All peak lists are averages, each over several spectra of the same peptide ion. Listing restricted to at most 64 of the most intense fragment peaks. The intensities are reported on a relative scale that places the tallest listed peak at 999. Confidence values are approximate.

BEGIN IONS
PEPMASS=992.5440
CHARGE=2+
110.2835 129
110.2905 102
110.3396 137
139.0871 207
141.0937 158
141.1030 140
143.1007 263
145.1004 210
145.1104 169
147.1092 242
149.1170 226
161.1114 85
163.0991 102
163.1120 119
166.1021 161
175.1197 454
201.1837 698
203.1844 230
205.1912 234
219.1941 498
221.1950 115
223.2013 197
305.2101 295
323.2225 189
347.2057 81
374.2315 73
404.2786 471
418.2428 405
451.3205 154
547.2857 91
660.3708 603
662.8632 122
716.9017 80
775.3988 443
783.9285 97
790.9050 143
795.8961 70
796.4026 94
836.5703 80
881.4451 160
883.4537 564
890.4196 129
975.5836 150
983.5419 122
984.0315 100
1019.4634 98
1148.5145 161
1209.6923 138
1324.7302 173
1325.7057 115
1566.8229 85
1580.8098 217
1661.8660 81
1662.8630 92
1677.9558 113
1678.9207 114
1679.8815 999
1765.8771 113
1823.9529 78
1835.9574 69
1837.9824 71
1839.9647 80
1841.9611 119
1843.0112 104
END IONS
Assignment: [iTRAQ8plex]-VK[iTRAQ8plex]EEDDIEAATR
Match probability: 99%
Bonds covered: 10 of 11; Protein match: PTS system mannitol-specific EIICBA component (mtlA, P00550); Position in protein: 339-350; Taxon: Escherichia coli; Order not fixed by the main ion series: A10-T11
Annotation: y1 175.1197, y3 347.2057, y4 418.2428, y5 547.2857, y6 660.3708, y7 775.3988, y8 890.4196, y9 1019.4634, y10 1148.5145, y11 1580.8098, y11++ 790.9050, b1 404.2786, b2 836.5703, b5 1209.6923, b6 1324.7302, b6++ 662.8632, b8 1566.8229, b8++ 783.9285, parent-H2O++ 983.5419, parent-NH3++ 984.0315, tag ion 305.2101

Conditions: Organism: Escherichia coli. Acquired with HCD fragmentation.